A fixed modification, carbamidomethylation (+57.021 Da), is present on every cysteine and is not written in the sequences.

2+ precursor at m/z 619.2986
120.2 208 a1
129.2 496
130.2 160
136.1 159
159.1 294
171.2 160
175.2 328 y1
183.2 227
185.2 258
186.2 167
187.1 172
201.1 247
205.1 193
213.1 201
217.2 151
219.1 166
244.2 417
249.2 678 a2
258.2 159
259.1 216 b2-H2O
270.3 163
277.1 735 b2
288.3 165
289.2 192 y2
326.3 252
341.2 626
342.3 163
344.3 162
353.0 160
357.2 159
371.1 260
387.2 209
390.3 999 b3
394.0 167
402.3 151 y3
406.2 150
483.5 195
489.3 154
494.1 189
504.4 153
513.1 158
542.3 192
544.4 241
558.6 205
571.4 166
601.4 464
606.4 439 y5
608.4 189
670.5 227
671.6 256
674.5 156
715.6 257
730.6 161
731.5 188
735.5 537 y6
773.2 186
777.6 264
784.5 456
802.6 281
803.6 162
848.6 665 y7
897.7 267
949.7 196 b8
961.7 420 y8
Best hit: M(ox)ELIEGM(ox)LNR
Estimated confidence: almost certain
Alternatives: -
Elemental formula: C50H88N14O18S2
Calculated mass: 1236.5842 Da
Explained intensity: 34%
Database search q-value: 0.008
Neutral mass: 1236.583 Da
Residues the ladder does not order: M1-E2, G6-M7

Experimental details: The material is from Deinococcus radiodurans R1 = ATCC 13939 = DSM 20539. Sample details: strain: R1 (ATCC 13939); material: whole-cell lysate; genotype: wild type; treatment: 8-oxoG-modified RNA bait; medium: TGY; time: harvested at OD600 0.8; extract: RNA affinity pull-down eluate. Enzyme: trypsin. For these spectra the fragmentation method was HCD. The fragment scans are low resolution (about ±0.5 m/z).